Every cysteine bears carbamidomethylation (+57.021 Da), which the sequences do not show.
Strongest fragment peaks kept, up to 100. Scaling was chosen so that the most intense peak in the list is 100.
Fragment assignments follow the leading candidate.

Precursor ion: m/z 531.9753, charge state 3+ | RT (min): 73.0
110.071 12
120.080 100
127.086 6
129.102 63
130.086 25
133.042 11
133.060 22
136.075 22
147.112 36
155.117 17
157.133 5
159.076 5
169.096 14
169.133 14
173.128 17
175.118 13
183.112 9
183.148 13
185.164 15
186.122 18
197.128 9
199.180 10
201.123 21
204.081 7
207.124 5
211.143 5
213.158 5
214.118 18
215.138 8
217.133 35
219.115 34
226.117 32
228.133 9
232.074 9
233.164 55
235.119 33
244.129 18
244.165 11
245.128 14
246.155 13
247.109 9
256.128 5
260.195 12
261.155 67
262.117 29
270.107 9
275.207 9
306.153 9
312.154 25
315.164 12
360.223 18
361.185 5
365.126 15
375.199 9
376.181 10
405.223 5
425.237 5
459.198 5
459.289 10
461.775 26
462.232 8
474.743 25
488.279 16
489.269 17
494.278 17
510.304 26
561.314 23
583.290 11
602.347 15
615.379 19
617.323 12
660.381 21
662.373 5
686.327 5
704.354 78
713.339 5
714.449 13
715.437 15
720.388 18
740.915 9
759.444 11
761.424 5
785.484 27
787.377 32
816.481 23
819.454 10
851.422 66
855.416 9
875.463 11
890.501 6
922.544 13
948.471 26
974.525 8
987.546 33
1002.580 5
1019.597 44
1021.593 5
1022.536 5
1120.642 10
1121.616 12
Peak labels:
mz,ion
147.112,y1
360.223,y3
459.289,y4
615.379,y6
714.449,y7
785.484,y8
922.544,y9
461.775,y9++
1019.597,y10
510.304,y10++
1120.642,y11
740.915,y14++
494.278,y14+++
261.155,b2
375.199,b3
129.102,y1-H2O
130.086,y1-NH3
244.129,y2-NH3
233.164,a2
228.133,internal-AVG
306.153,internal-PHA
315.164,internal-NVT
361.185,internal-FNV
405.223,internal-PHAV
462.232,internal-FNVT
561.314,internal-PHAVGV
110.071,imm. H
120.080,imm. F
Peptide candidates: {"IFNVTPHAVGVVVNK": "99%"}
Mods: none
Formula: C74H120N20O19
Monoisotopic mass: 1592.9039 Da
Bonds covered: 12 of 14
Precursor neutral mass: 1592.904 Da
Residues the ladder does not order: G10-V11, V13-N14
Probable co-eluting peptide: IPFSEIEAR, charge 2, m/z 531.29; its peaks: y1 175.118, b2 211.143, y2 246.155, y4 488.279, y5 617.323, y6 704.354, y7 851.422, y8 948.471

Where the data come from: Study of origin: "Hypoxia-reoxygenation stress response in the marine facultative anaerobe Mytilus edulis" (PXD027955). Sample source (organism): Mytilus edulis. Sample conditions: material: digestive gland mitochondria; extract: phosphoprotein enrichment; treatment: hypoxia-reoxygenation (10 min anoxia, 15 min reoxygenation). The protease here was trypsin. The experiment used Q Exactive as its mass spectrometer.